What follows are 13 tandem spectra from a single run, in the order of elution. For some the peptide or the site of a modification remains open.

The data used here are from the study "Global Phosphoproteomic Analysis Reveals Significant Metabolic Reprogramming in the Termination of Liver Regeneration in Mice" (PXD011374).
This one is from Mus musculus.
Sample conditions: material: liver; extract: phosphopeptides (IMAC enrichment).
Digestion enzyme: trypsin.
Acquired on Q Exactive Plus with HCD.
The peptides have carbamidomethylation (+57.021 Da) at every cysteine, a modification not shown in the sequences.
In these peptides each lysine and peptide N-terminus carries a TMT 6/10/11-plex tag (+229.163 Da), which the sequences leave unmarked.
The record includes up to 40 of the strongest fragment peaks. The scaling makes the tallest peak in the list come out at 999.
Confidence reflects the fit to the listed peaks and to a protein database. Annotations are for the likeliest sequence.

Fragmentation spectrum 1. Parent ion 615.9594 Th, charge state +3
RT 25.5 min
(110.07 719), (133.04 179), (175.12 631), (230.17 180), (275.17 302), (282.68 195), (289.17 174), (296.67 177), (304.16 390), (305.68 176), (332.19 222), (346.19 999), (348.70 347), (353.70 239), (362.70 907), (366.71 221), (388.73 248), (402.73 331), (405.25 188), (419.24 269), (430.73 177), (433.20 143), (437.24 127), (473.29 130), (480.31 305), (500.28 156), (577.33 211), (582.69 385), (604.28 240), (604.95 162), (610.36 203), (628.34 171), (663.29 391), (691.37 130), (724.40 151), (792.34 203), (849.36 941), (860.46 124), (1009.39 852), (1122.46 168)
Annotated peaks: -
Best hit: no reliable match

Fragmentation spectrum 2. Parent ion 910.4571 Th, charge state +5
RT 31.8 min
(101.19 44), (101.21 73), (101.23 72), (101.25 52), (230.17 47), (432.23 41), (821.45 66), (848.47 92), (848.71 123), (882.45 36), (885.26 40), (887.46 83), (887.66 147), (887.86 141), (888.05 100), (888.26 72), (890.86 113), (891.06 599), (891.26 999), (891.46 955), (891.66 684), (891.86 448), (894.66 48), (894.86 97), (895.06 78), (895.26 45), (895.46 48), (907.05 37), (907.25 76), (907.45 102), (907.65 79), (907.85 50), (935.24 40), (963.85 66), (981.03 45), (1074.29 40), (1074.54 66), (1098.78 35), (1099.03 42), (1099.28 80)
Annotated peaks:
981.03 y16++
821.45 y19+++
432.23 b2
890.86 parent-H3PO4^5
907.05 parent-NH3^5
230.17 intact tag
907.25 parent-NH3^5 iso1
907.45 parent-NH3^5 iso2
907.65 parent-NH3^5 iso3
Best hit: SDQS[Phospho]STEDSGKPTGGNSGKPTGGDSGKPTEAGSNK, outside chance; alternatively SDQSS[Phospho]TEDSGKPTGGNSGKPTGGDSGKPTEAGSNK, outside chance; alternatively SDQSSTEDSGKPTGGNSGKPTGGDSGKPTEAGS[Phospho]NK, outside chance
Positional isomers that this scan does not fully resolve.

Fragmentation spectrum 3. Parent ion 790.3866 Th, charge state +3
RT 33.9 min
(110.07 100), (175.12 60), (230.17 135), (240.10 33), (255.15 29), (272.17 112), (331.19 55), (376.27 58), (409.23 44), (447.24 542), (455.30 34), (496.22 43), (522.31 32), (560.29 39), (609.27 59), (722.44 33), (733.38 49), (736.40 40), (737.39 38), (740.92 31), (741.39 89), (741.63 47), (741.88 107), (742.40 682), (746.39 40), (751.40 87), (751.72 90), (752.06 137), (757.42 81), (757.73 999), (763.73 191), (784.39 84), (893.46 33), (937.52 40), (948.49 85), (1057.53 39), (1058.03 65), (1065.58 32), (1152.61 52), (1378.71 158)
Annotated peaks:
175.12 y1
272.17 y2
409.23 y3
522.31 y4
937.52 y8
1065.58 y9
1152.61 y10
1378.71 y12
331.19 b4++
496.22 b6++
609.27 b8++
255.15 y2-NH3
893.46 b6-H3PO4
447.24 b6-H3PO4++
560.29 b8-H3PO4++
757.73 parent-H3PO4+++
784.39 parent-H2O+++
110.07 imm H
230.17 intact tag
Best hit: TSSRYS[Phospho]PESQSQTVLHPR, probable
Mods: phosphorylation on S6; Backbone bonds with an ion: 9 of 17; Source protein: Nuclear receptor corepressor 1 (Ncor1, Q60974); Location: 2111-2128; Organism: Mus musculus

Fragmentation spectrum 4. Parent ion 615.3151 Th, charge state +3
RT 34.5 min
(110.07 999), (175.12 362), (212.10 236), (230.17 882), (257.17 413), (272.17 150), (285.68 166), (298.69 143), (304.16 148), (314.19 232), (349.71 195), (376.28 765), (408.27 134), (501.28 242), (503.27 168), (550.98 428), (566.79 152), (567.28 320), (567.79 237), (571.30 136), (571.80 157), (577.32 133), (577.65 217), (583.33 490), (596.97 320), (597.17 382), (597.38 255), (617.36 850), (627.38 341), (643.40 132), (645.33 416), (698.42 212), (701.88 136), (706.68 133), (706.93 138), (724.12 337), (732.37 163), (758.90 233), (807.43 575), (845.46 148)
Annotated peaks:
175.12 y1
285.68 b3++
627.38 b4
314.19 b4++
698.42 b5
349.71 b5++
230.17 intact tag
Best hit: RSPGAAPRGDGGAECR picked at isotope +1, uncertain

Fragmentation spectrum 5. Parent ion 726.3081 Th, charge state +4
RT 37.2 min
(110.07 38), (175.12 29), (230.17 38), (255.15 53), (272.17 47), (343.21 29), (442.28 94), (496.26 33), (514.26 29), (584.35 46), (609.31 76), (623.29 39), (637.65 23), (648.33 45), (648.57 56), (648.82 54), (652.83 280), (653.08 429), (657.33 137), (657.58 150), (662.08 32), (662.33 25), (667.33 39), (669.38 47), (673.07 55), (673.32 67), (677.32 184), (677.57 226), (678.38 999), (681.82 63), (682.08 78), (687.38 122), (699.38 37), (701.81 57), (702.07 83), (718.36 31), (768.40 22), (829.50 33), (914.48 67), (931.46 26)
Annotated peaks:
175.12 y1
272.17 y2
343.21 y3
584.35 y5
699.38 y6
609.31 b3
496.26 b6++
255.15 y2-NH3
768.40 y7-H3PO4
931.46 y8-H3PO4
701.81 parent-H3PO4++++
110.07 imm H
230.17 intact tag
702.07 parent-H3PO4++++ iso1
Best hit: YSEPERPSS[Phospho]RAS[Phospho]HYS[Phospho]DQLAPR, outside chance; alternatively YSEPERPS[Phospho]SRAS[Phospho]HYS[Phospho]DQLAPR, outside chance; alternatively YSEPERPS[Phospho]S[Phospho]RASHYS[Phospho]DQLAPR, outside chance
Positional isomers that this scan does not fully resolve.
Source protein: Protein transport protein Sec16A (Sec16a, E9QAT4); Location: 1231-1251; Organism: Mus musculus

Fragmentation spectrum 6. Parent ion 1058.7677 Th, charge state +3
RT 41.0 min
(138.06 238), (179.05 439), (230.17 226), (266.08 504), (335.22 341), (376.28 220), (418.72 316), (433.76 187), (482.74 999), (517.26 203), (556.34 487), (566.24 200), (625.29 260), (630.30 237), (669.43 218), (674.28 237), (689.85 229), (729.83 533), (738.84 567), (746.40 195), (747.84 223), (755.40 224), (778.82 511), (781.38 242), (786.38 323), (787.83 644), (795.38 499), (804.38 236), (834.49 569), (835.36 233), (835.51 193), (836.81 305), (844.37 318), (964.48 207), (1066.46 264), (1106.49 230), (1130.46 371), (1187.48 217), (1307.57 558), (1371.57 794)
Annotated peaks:
179.05 y1
266.08 y2
1130.46 y10
1187.48 y11
1371.57 y13
1066.46 y10-CH4SO
1307.57 y13-CH4SO
556.34 b3-H3PO4
669.43 b4-H3PO4
335.22 b4-H3PO4++
418.72 b5-H3PO4++
964.48 b6-H3PO4
482.74 b6-H3PO4++
566.24 b7-H3PO4++
674.28 b9-H3PO4++
836.81 b12-H2O++
230.17 intact tag
Best hit: S[Phospho]RTLS[Phospho]QS[Phospho]SESGTLPSGPPGHTM[Oxidation]EVSC, uncertain; alternatively SRT[Phospho]LS[Phospho]QS[Phospho]SESGTLPSGPPGHTM[Oxidation]EVSC, outside chance; alternatively S[Phospho]RTLS[Phospho]QSS[Phospho]ESGTLPSGPPGHTM[Oxidation]EVSC, outside chance
Positional isomers that this scan does not fully resolve.

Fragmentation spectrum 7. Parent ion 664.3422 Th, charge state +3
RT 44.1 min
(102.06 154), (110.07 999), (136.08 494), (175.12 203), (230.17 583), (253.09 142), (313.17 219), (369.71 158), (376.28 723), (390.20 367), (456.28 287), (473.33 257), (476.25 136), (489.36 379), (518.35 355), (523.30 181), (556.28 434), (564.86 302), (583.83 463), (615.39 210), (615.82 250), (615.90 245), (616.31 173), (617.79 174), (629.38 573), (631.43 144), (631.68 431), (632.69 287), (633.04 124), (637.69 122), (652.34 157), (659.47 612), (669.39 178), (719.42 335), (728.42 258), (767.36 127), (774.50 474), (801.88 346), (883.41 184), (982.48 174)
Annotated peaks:
376.28 y1
489.36 y2
659.47 y4
774.50 y5
456.28 y6++
390.20 b1
556.28 b3-H2O
982.48 b7-H3PO4
617.79 b9-H3PO4++
631.68 parent-H3PO4+++
253.09 internal HN[Deamidated]
102.06 imm E
110.07 imm H
230.17 intact tag
Best hit: CPSPIS[Phospho]EHN[Deamidated]GLIK, favoured

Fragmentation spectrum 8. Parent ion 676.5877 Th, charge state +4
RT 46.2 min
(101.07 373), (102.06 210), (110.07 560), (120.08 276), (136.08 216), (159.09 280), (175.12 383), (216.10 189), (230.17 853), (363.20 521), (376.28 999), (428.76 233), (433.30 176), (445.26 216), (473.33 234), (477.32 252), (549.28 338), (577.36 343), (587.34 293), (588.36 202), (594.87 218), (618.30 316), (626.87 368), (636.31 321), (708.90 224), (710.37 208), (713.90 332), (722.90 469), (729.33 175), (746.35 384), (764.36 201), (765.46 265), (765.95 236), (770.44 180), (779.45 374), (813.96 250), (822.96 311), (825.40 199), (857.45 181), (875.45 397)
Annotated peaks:
175.12 y1
363.20 y3
549.28 y4
588.36 b4
587.34 b9++
722.90 b12++
779.45 b13++
822.96 b14++
618.30 y5-H3PO4
746.35 y6-H3PO4
626.87 b10-H2O++
713.90 b12-H2O++
770.44 b13-H2O++
813.96 b14-H2O++
473.33 a3
216.10 internal SQ
101.07 imm Q
159.09 imm W
230.17 intact tag
Best hit: ASLSSTLQRPSSLSSQQS[Phospho]WSTR, outside chance; alternatively ASLSSTLQRPSSLSS[Phospho]QQSWSTR, outside chance; alternatively ASLSSTLQRPSSLS[Phospho]SQQSWSTR, outside chance; alternatively ASLSS[Phospho]TLQRPSSLSSQQSWSTR, outside chance
Positional isomers that this scan does not fully resolve.

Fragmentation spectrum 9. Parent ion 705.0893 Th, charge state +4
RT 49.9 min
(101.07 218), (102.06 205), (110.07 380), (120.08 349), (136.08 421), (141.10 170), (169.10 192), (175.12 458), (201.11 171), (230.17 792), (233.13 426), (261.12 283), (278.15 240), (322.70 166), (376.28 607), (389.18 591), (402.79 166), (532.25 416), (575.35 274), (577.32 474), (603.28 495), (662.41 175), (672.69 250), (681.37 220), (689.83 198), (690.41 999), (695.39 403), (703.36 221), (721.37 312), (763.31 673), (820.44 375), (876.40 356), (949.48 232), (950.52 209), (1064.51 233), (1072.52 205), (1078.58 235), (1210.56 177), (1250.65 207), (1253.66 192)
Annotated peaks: -
Best hit: no peptide assigned

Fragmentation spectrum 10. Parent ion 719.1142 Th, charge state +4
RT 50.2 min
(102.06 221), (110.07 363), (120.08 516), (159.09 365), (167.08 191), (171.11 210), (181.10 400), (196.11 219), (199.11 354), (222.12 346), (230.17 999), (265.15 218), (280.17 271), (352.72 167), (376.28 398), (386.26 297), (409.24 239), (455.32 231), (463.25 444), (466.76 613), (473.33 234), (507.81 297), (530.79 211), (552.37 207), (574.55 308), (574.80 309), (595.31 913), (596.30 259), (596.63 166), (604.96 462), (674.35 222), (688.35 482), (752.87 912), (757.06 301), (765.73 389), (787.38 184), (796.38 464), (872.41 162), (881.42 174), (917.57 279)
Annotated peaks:
265.15 y2
463.25 y4
917.57 y6
507.81 y7++
409.24 b3++
466.76 b4++
530.79 b5++
595.31 b6++
688.35 b7++
752.87 b8++
796.38 b9++
787.38 b9-H2O++
881.42 b11-H3PO4++
171.11 internal PT-CO
181.10 internal PT-H2O
199.11 internal PT
455.32 internal PK
552.37 internal PPK
102.06 imm E
120.08 imm F
159.09 imm W
230.17 intact tag
Best hit: DKDDQEWESTS[Phospho]PPKPTVF, favoured; alternatively DKDDQEWES[Phospho]TSPPKPTVF, outside chance; alternatively DKDDQEWEST[Phospho]SPPKPTVF, outside chance
Positional isomers that this scan does not fully resolve.
Source protein: Death-associated protein 1 (Dap, Q91XC8); Location: 41-58; Organism: Mus musculus

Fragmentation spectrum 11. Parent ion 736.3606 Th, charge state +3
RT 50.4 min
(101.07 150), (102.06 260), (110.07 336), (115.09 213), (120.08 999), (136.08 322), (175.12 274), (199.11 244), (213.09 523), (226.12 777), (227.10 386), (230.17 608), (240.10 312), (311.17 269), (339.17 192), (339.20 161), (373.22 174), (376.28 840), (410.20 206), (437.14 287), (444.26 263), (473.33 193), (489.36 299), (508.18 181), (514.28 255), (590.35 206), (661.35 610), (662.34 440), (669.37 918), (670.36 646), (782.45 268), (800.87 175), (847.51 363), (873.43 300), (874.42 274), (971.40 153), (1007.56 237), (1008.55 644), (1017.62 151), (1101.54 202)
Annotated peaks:
175.12 y1
373.22 y3
444.26 y4
669.37 y6
782.45 y7
1007.56 y9
971.40 b6
514.28 b3-H3PO4
661.35 b4-H3PO4
873.43 b6-H3PO4
1101.54 b8-H3PO4
339.20 internal PQL
101.07 imm Q
102.06 imm E
120.08 imm F
230.17 intact tag
Best hit: SQS[Phospho]FPDVEPQLPQAPTR picked at isotope +1, probable; alternatively S[Phospho]QSFPDVEPQLPQAPTR picked at isotope +1, outside chance
Positional isomers that this scan does not fully resolve.
Mods: phosphorylation on S3; Backbone bonds with an ion: 7 of 16; Source protein: Tensin-1 (Tns1, E9Q0S6); Location: 790-806; Organism: Mus musculus

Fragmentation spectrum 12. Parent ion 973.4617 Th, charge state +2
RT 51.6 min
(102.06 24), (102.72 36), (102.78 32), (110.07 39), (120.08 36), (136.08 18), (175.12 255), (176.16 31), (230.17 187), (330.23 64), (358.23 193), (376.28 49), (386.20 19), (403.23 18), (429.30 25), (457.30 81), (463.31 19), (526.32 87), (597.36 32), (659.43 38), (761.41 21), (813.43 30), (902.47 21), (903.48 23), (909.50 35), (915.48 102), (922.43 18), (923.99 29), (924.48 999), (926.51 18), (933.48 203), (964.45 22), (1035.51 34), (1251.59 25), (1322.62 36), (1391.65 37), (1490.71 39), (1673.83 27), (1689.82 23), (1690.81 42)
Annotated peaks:
175.12 y1
403.23 y3
761.41 y7
358.23 b1
457.30 b2
386.20 y3-NH3
526.32 b3-H3PO4
597.36 b4-H3PO4
813.43 b6-H3PO4
926.51 b7-H3PO4
330.23 a1
429.30 a2
923.99 parent-H3PO4++
964.45 parent-NH3++
102.06 imm E
230.17 intact tag
Best hit: QVS[Phospho]ASELCTSGILDR picked at isotope +1, probable; alternatively QVSAS[Phospho]ELCTSGILDR picked at isotope +1, outside chance
Positional isomers that this scan does not fully resolve.
Mods: phosphorylation on S3; Backbone bonds with an ion: 5 of 14; Source protein: Epiplakin (Eppk1, Q8R0W0); Organism: Mus musculus

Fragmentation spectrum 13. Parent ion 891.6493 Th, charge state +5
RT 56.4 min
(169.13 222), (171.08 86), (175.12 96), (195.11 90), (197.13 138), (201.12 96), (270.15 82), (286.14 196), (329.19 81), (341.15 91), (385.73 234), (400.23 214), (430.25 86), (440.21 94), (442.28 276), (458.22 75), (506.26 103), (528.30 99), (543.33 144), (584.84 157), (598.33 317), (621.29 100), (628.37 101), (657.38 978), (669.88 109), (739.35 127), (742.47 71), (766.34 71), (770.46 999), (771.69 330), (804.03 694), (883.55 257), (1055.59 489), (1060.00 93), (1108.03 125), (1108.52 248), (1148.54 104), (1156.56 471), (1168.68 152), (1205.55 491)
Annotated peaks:
175.12 y1
657.38 b4
770.46 b5
883.55 b6
742.47 a5
458.22 internal IDQT
Best hit: IAQDLINSIDQTGELLAMFEDNELDDVKQERM[Oxidation]ER picked at isotope +1, outside chance; alternatively IAQDLINSIDQTGELLAM[Oxidation]FEDNELDDVKQERMER picked at isotope +1, outside chance; alternatively IAQDLINSIDQTGELLAM[Oxidation]FEDN[Deamidated]ELDDVKQERMER, outside chance